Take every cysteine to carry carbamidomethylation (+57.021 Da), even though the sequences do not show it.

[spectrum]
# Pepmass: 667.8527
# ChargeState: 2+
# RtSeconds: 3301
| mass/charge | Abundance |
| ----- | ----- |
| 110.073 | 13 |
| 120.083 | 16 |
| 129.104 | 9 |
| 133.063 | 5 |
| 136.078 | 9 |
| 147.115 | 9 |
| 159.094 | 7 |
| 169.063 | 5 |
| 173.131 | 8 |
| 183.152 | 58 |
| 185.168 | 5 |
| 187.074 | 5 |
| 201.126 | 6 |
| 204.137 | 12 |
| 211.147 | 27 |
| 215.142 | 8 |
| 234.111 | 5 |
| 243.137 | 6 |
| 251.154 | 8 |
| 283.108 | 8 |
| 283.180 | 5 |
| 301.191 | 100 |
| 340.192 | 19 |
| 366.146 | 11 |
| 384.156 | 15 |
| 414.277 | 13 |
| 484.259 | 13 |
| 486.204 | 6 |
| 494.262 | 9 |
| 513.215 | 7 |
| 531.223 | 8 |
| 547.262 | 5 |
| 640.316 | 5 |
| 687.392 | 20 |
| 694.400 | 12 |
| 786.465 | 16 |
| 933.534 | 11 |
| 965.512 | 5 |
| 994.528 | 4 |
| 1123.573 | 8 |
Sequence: EGNTFVSWLPGK
Match confidence: secure, 99%
Backbone bonds with an ion: 8 of 11; From protein: DUF1617 domain-containing protein (CNY62_02405, A0A1D2LTP6); Position in protein: 70-81; Species: Brochothrix thermosphacta; Residues whose order the peaks leave open: E1-G2, N3-T4, S7-W8
Peak assignments:
120.083  imm. F
129.104  y1-H2O
147.115  y1
159.094  imm. W
169.063  b2-H2O
183.152  LP-CO internal
187.074  b2
204.137  y2
211.147  LP internal
283.108  b3-H2O
283.180  y3-H2O
301.191  y3
384.156  b4-H2O
414.277  y4
531.223  b5-H2O
687.392  y6
786.465  y7
933.534  y8

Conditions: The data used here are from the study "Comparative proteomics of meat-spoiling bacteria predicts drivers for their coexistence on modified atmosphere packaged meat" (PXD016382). Recorded for this sample: material: bacterial cells; medium: meat simulation medium; time: exponential growth phase. The proteins had been digested by trypsin. Instrument = Q Exactive HF-X; fragmentation = HCD.